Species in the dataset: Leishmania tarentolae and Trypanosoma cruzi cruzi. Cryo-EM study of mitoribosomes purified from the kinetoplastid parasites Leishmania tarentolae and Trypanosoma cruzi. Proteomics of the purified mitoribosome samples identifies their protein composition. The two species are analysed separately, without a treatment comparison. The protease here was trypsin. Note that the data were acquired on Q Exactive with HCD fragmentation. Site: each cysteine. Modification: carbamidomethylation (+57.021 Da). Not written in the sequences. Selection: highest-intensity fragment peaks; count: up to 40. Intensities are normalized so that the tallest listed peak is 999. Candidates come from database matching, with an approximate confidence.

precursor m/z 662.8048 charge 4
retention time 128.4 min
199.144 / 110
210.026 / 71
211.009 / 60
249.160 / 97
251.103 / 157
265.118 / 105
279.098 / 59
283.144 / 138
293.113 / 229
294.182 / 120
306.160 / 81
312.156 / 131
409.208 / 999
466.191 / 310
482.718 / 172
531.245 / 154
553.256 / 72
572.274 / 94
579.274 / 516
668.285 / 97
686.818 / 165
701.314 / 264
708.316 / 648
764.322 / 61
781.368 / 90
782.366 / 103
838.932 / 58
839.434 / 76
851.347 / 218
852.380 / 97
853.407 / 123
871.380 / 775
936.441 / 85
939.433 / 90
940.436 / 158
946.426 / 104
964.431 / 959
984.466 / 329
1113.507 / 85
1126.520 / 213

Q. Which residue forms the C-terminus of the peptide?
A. Arginine [R].

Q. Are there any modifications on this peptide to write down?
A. Nope.

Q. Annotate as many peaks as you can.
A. y2 (306.160) | y3 (466.191) | y4 (579.274) | y5 (708.316) | y6 (871.380) | y7 (984.466) | y8 (1113.507) | b7 (851.347) | b8 (964.431) | b8^2+ (482.718) | b9^2+ (531.245) | b12^2+ (686.818) | b8-18 (946.426) | a8 (936.441) | int DY-28 (251.103) | int YE-28 (265.118) | int DY (279.098) | int YE (293.113) | int PPV (294.182) | int PVD (312.156) | int PPVD (409.208) | int PPVDY (572.274) | int PPVDYE (701.314)

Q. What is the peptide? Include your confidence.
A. THSHMQELPPVDYELYELCMR, 0.99

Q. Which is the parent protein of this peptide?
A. Uncharacterized protein (LtaPh_1708400, A0A640KF08, Leishmania tarentolae), residues 705 to 725.

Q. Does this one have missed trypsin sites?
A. None.

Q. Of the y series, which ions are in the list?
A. y2, y3, y4, y5, y6, y7 and y8.

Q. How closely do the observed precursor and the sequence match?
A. The theoretical m/z is 662.8040, which gives an error of +1.2 ppm.